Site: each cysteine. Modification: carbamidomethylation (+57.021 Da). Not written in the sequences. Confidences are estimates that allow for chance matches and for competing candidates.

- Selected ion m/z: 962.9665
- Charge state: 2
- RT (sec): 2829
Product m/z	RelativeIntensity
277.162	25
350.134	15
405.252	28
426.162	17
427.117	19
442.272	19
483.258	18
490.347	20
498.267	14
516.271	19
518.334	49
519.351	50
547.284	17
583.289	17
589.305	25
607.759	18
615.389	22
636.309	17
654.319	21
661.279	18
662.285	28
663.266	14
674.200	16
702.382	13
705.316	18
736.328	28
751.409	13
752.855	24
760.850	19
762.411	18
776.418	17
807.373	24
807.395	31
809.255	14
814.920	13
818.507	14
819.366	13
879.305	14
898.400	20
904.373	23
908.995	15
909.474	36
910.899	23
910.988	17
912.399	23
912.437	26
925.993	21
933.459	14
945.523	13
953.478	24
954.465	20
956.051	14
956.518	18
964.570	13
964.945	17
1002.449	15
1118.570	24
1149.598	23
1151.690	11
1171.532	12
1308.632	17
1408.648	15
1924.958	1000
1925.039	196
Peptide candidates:
#1 KYLLPAMWDPQSSTCK, probability 0.90
Modifications: only the fixed ones
Calculated mass: 1923.9223 Da
Error: -2.0 ppm
Backbone bonds with an ion: 4 of 15
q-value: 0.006
Protein's organism: Arabidopsis thaliana
Observed mass: 1923.918 Da
Stretches of unproven order: K1-L3, A6-D9, P10-K16
Fragment annotation: b4 at 518.334, b3 at 405.252, y7 at 807.373, b9 at 1118.570, y8-H2O at 904.373, b5 at 615.389, precursor-NH3^2 at 954.465, y13^2 at 760.850

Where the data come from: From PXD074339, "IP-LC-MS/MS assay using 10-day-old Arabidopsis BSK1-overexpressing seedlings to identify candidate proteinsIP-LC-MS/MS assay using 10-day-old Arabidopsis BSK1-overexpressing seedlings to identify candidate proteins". Sample origin: Arabidopsis thaliana. The study seeks proteins that interact with the kinase BSK1 in Arabidopsis. Sample details: material: seedlings; time: 10 days; extract: anti-GFP immunoprecipitation. Enzymatic digestion was performed using trypsin. The instrument was timsTOF Pro, and the fragmentation method was CID.